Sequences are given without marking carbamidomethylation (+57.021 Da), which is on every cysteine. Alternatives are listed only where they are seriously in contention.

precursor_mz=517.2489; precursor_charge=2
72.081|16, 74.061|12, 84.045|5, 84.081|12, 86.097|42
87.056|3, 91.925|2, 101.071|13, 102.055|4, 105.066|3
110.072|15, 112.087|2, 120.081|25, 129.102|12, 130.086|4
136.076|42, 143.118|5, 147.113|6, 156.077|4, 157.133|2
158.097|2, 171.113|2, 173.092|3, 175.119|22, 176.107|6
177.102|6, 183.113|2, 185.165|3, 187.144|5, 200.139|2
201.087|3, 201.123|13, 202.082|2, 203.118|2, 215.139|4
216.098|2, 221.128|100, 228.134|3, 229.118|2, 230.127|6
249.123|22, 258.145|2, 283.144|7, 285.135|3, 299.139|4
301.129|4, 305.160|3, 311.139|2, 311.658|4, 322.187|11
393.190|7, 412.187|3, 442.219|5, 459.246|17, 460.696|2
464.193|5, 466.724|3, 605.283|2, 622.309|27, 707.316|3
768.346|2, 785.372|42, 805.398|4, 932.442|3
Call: TFYYHFR
Confidence: confident
Modified residues: none
Elemental formula: C52H64N12O11
Error: +1.4 ppm
Organism: Acetivibrio thermocellus
Interpreted peaks: a1 (74.061), immonium H (110.072), immonium R-NH3 (112.087), immonium F (120.081), immonium Y (136.076), y1 (175.119), a2 (221.128), b2 (249.123), internal FY-CO (283.144), internal HF (285.135), internal YH (301.129), y2-NH3 (305.160), internal FY (311.139), y4^2+ (311.658), y2 (322.187), y5^2+ (393.190), b3 (412.187), y3-NH3 (442.219), y3 (459.246), internal YYH (464.193), y6^2+ (466.724), y4-NH3 (605.283), y4 (622.309), y5-NH3 (768.346), y5 (785.372), y6 (932.442)

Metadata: Digest: trypsin. MS/MS on Q Exactive, fragmentation by HCD.